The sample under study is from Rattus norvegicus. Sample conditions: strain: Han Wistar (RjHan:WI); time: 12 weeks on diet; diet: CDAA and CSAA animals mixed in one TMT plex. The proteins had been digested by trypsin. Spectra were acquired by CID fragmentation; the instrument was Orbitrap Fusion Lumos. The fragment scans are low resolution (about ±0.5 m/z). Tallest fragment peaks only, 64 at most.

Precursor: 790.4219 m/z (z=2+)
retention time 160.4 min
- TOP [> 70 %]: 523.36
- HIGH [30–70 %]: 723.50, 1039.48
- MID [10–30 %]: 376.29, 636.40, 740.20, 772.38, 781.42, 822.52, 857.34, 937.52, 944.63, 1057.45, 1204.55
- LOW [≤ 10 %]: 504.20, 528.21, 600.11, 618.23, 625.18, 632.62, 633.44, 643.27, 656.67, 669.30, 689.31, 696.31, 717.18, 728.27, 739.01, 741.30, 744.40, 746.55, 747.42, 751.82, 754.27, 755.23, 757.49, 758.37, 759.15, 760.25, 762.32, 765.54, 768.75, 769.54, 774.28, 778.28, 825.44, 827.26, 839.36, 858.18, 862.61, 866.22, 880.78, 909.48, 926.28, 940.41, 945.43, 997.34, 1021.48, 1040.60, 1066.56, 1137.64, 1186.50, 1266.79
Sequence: ELAEAEDVSIFK(tmt)
Conf.: confident, 99%
Calculated monoisotopic mass: 1578.8344 Da
Precursor mass error: -3.3 ppm
Backbone bonds with an ion: 10 of 11
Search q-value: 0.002
Neutral mass: 1578.829 Da
Stretches of unproven order: E1-L2
Fragment ions: 523.36 y2; 723.50 y4; 1039.48 b10-H2O; 857.34 b8; 376.29 y1; 1204.55 b11; 1057.45 b10; 636.40 y3; 781.42 prec-H2O(2+); 937.52 y6; 822.52 y5; 740.20 b7-H2O; 839.36 b8-H2O; 1137.64 y8; 1186.50 b11-H2O; 1066.56 y7; 643.27 b6; 758.37 b7; 741.30 b7-H2O isotope; 1040.60 b10-H2O isotope; 1266.79 y9; 669.30 y10(2+); 858.18 b8 isotope